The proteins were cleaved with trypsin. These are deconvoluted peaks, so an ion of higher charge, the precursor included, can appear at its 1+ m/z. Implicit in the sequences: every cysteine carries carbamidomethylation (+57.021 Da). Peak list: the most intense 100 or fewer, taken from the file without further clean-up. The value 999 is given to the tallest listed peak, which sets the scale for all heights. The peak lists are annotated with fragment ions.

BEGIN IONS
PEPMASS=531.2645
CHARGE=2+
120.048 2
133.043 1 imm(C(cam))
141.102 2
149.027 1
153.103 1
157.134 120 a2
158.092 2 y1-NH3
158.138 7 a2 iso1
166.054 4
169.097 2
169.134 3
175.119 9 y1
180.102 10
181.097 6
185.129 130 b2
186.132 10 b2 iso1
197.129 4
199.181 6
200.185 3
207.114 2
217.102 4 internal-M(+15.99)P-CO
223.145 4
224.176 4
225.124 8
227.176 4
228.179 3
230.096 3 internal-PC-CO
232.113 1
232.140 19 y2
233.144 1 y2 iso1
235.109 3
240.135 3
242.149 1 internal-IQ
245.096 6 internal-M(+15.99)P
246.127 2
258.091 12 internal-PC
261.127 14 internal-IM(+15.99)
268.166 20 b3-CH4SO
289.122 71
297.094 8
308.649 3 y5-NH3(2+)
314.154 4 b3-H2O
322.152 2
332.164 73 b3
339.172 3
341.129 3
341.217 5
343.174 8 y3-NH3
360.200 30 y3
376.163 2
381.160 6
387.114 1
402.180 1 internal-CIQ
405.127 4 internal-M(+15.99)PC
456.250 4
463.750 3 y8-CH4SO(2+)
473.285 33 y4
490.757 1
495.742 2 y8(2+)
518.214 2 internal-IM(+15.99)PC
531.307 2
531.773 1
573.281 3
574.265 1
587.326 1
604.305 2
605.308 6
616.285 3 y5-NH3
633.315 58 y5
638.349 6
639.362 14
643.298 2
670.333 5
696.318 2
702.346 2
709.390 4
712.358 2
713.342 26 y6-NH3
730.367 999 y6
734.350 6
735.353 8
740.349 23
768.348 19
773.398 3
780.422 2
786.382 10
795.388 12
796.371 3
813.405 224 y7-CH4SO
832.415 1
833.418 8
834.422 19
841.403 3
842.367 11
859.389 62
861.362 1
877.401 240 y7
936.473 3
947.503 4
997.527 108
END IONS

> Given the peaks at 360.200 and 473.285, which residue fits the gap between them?
Between the peaks lies a gap of 113.085, matching leucine or isoleucine (L/I), for which the residue mass is 113.084.

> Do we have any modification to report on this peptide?
Yes - oxidation on M3.

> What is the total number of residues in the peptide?
The peptide has 9 residues.

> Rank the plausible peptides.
{"AIM(+15.99)PCIQGR": "almost certain"}

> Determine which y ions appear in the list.
y1, y2, y3, y4, y5, y6, y7 and y8.

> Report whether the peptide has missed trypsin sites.
No site was missed.